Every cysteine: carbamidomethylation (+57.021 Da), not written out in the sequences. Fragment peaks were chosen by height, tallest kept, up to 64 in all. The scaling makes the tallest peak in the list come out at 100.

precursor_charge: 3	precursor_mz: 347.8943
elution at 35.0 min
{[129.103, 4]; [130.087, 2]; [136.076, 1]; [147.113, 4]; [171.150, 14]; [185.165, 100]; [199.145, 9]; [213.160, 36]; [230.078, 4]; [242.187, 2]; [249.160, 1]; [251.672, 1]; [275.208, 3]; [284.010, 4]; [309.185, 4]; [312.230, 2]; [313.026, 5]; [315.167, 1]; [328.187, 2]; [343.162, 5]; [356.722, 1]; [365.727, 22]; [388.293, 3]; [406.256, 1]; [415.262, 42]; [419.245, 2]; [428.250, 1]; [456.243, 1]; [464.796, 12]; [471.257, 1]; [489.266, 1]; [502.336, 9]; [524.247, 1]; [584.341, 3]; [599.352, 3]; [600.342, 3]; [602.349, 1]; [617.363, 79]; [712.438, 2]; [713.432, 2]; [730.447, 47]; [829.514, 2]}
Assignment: LVVLN[Deamidated]NLKK
P(correct): 0.99
Modified residues: deamidation on N5; Molecular formula: C48H88N12O13; Theoretical neutral mass: 1040.6594 Da; Share of listed intensity explained: 93%; Species: Homo sapiens; Measured neutral mass: 1040.661 Da; Stretches of unproven order: none
Peak annotations:
- 185.165: a2
- 617.363: y5
- 730.447: y6
- 415.262: y7++
- 213.160: b2
- 365.727: y6++
- 171.150: internal-VV-CO
- 464.796: y8++
- 502.336: y4
- 199.145: internal-VV
- 343.162: internal-LN[Deamidated]N
- 309.185: y5++
- 129.103: y1-H2O
- 230.078: internal-N[Deamidated]N
- 147.113: y1
- 275.208: y2
- 388.293: y3
- 600.342: y5-NH3
- 312.230: b3
- 829.514: y7
- 242.187: internal-LK
- 328.187: internal-VLN[Deamidated]
- 130.087: y1-NH3
- 471.257: internal-N[Deamidated]NLK
- 251.672: y4++
- 456.243: internal-LN[Deamidated]NL

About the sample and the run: Organism of origin: Homo sapiens. Proteolysis: trypsin. Fragmentation was done with HCD.